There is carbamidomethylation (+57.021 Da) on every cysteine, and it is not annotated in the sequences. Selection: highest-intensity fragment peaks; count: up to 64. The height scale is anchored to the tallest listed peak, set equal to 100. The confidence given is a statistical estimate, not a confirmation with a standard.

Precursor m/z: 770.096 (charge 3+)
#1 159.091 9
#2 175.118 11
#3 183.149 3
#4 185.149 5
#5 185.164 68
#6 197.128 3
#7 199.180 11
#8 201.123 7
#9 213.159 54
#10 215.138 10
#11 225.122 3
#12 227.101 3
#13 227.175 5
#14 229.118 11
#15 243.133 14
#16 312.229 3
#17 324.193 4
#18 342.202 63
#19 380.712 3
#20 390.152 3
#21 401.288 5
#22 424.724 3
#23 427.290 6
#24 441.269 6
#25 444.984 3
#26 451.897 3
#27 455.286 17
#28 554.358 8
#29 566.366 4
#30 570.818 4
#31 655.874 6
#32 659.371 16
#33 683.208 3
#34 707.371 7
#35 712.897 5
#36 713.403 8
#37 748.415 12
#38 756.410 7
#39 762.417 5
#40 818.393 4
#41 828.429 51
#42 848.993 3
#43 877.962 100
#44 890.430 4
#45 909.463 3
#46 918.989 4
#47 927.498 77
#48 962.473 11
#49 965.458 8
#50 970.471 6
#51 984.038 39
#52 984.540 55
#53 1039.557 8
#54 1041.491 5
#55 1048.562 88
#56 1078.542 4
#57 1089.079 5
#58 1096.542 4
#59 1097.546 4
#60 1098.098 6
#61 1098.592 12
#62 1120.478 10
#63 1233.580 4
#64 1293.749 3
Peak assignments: 175.118 (y1) | 185.164 (a2) | 199.180 (internal-LI-28) | 201.123 (internal-VE-28) | 213.159 (b2) | 215.138 (internal-EL-28) | 225.122 (internal-EL-18) | 227.175 (internal-LI) | 229.118 (internal-VE) | 243.133 (internal-EL) | 312.229 (internal-LVV) | 324.193 (b3-18) | 342.202 (b3) | 401.288 (y3) | 427.290 (a4) | 441.269 (internal-VELV) | 455.286 (b4) | 554.358 (b5) | 570.818 (y9^2+) | 655.874 (y11^2+) | 659.371 (y5) | 712.897 (y12^2+) | 713.403 (y12^2+ isotope) | 748.415 (y13^2+) | 828.429 (y14^2+) | 877.962 (y15^2+) | 918.989 (y16-17^2+) | 927.498 (y16^2+) | 984.038 (y17^2+) | 984.540 (y8) | 1039.557 (y18-18^2+) | 1048.562 (y18^2+) | 1098.098 (y19^2+) | 1098.592 (y19^2+ isotope)
Putative peptide: LVELVVCANGLRPLDEELIR (very strong, 99%)
Modified residues: only the fixed ones | Chemical formula: C101H174N28O31S | Monoisotopic mass: 2307.2621 Da | Bonds covered: 14 of 19 | Protein: F-box/LRR-repeat protein 3 (FBXL3, Q9UKT7) | Location: 334-353 | Protein's organism: Homo sapiens

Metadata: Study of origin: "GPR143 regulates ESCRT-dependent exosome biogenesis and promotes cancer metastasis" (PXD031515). Sample from Homo sapiens. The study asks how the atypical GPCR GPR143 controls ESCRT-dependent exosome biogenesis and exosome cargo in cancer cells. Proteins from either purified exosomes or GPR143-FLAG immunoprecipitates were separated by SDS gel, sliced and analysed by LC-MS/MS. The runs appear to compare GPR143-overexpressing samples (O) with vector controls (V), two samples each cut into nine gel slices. The instrument in this experiment was Q Exactive.